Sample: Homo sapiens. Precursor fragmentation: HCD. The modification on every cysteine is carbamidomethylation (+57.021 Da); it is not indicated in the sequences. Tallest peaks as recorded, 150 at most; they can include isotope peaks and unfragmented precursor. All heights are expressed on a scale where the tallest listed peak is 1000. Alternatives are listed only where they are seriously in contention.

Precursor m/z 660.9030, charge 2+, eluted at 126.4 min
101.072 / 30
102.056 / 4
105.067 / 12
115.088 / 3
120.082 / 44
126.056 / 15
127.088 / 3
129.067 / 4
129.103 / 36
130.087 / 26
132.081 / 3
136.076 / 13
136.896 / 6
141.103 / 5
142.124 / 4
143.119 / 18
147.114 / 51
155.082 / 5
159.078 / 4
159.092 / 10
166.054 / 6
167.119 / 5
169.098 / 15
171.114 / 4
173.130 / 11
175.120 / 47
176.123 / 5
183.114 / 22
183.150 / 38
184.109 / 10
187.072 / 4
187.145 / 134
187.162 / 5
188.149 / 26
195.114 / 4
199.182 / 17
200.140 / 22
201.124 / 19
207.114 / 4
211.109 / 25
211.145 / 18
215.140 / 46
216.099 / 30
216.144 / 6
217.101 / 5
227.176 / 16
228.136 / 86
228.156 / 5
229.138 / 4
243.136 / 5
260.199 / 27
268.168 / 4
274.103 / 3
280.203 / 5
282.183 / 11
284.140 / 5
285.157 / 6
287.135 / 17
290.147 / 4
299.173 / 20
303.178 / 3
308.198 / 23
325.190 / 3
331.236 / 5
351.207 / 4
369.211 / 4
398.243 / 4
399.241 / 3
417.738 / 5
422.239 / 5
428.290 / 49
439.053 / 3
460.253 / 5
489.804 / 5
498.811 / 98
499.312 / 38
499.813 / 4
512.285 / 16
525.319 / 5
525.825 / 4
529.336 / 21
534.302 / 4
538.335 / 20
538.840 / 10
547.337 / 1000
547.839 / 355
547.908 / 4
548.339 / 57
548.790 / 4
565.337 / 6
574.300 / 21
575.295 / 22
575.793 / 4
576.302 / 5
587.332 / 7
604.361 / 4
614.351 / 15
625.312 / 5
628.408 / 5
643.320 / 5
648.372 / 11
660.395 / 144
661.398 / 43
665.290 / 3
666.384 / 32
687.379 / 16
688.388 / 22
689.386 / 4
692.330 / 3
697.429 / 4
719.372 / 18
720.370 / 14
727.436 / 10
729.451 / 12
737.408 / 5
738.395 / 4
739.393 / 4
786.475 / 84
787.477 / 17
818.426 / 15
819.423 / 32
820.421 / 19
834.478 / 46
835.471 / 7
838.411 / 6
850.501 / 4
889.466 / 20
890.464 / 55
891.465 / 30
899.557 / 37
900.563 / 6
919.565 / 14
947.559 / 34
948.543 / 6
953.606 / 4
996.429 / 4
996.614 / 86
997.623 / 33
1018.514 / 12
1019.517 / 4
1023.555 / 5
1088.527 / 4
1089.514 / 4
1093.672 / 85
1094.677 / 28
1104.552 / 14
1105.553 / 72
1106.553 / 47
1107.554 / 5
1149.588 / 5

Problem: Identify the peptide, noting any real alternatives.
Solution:
1) INPPIGTVTPALK, probability 0.99

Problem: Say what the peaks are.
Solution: 129.103 y(1)-H2O; 130.087 y(1)-NH3; 141.103 int. PA-CO; 143.119 int. IG-CO; 147.114 y(1); 159.078 int. GT; 167.119 int. PP-CO; 169.098 int. PA; 171.114 int. IG; 173.130 int. TV-CO; 183.114 int. TV-H2O; 183.150 int. PI-CO; 195.114 int. PP; 200.140 a(2); 201.124 int. TV; 211.109 b(2)-NH3; 211.145 int. PI; 228.136 b(2); 229.138 b(2) M+1; 260.199 y(2); 268.168 int. PIG; 282.183 int. PAL; 308.198 int. PPI; 325.190 b(3); 331.236 y(3); 422.239 b(4); 428.290 y(4); 489.804 y(10)-H2O²⁺; 498.811 y(10)²⁺; 499.312 y(10)²⁺ M+1; 499.813 y(10)²⁺ M+2; 529.336 y(5); 538.335 y(11)-H2O²⁺; 538.840 y(11)-H2O²⁺ M+1; 547.337 y(11)²⁺; 547.839 y(11)²⁺ M+1; 548.339 y(11)²⁺ M+2; 565.337 int. PPIGTV; 604.361 y(12)²⁺; 628.408 y(6); 729.451 y(7); 786.475 y(8); 787.477 y(8) M+1; 899.557 y(9); 900.563 y(9) M+1; 996.614 y(10); 997.623 y(10) M+1; 1093.672 y(11); 1094.677 y(11) M+1
Another precursor seems to contribute: TISQAMLNAVDR, 2+, precursor 659.85. Ions: 175.120 y(1); 215.140 b(2); 290.147 y(2); 460.253 y(4); 574.300 y(5); 687.379 y(6); 818.426 y(7); 889.466 y(8); 1104.552 y(10)